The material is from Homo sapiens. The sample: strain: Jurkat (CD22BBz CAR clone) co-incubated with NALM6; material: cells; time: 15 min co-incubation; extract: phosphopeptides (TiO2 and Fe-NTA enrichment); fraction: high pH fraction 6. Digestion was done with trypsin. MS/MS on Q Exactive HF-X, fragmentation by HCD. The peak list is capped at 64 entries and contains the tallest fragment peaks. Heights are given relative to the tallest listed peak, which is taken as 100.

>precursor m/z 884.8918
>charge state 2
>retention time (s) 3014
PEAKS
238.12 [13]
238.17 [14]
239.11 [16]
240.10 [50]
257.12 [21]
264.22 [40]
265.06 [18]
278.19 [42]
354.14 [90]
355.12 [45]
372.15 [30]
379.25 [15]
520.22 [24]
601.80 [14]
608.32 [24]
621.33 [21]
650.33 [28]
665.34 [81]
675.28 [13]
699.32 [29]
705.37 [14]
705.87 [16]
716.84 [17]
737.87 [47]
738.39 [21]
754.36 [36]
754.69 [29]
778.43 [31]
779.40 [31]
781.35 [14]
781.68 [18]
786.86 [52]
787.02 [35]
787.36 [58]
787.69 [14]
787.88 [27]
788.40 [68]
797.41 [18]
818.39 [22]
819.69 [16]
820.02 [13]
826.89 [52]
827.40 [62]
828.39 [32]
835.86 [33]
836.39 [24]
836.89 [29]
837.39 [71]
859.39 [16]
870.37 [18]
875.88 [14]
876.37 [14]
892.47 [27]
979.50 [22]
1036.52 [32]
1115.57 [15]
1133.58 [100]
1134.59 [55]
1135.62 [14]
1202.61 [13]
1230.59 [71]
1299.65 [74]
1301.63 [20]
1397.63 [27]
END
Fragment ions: 264.22 y2+, 379.25 y3+, 608.32 y6+, 665.34 y7+, 778.43 y8+, 892.47 y9+, 979.50 y10+, 1036.52 y11+, 1133.58 y12+, 1397.63 y14+, 699.32 y14++, 257.12 b2+, 372.15 b3+, 1115.57 y12-H2O+, 1202.61 y13-H3PO4+, 601.80 y13-H3PO4++, 1299.65 y14-H3PO4+, 650.33 y14-H3PO4++, 239.11 b2-H2O+, 240.10 b2-NH3+, 354.14 b3-H2O+, 355.12 b3-NH3+, 875.88 precursor-H2O++, 265.06 PS[+79.9663] internal
Sequences that fit:
1. QQDPS[+79.9663]PGSNLGGGDDLK[+4.0251] (confident, 99%)
Mods: phosphorylation on S5 and a SILAC label on K17
Monoisotopic mass: 1767.7614 Da
Error: +4.3 ppm
Bonds covered: 11 of 16
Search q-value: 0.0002
Protein match: Isoform 2 of Core-binding factor subunit beta (CBFB, Q13951-2)
Position in protein: 169-185
Measured neutral mass: 1767.769 Da
Order taken from the database: P4-S5, G12-D14, L16-K17